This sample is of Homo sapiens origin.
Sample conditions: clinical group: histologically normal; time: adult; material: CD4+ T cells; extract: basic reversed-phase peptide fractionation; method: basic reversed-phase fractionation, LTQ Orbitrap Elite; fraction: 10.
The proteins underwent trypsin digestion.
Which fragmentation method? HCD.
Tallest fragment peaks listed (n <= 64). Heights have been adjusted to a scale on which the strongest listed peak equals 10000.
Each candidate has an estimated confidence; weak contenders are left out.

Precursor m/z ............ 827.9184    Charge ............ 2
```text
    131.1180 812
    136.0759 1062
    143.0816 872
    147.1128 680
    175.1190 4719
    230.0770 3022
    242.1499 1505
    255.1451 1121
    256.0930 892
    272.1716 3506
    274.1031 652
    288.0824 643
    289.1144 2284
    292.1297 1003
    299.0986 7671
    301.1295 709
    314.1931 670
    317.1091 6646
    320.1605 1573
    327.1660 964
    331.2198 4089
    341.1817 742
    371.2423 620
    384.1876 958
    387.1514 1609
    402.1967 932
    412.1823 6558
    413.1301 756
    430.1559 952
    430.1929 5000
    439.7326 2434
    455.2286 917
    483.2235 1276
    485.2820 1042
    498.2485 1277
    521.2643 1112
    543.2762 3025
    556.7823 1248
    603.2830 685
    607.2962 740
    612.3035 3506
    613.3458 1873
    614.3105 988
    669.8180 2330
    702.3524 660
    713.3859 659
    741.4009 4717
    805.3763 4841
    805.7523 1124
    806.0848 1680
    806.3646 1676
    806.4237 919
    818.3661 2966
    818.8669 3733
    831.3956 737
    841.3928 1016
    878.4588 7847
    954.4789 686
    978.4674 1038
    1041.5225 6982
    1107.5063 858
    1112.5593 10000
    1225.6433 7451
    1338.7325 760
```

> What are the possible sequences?
(carb)-ADSILAYHQQNVPR (99%)

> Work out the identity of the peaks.
  136.0759 immonium Y
  175.1190 y1
  230.0770 b2
  255.1451 y2-NH3
  272.1716 y2
  289.1144 a3
  299.0986 b3-H2O
  301.1295 int YH
  317.1091 b3
  371.2423 y3
  402.1967 a4
  412.1823 b4-H2O
  430.1929 b4
  439.7326 y7²⁺
  485.2820 y4
  521.2643 y8²⁺
  543.2762 b5
  556.7823 y9²⁺
  613.3458 y5
  614.3105 b6
  713.3859 y12²⁺
  741.4009 y6
  878.4588 y7
  1041.5225 y8
  1112.5593 y9
  1225.6433 y10
  1338.7325 y11

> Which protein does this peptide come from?
B-cell CLL/lymphoma 9-like protein (BCL9L, Q86UU0), residues 260 to 273.

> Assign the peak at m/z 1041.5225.
That's y8 at m/z 1041.5225, in other words the last 8 residues (YHQQNVPR), charge 1+.

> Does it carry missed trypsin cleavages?
There are none.

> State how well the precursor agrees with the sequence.
By calculation the m/z is 827.9184, which means an error of 0.0 ppm.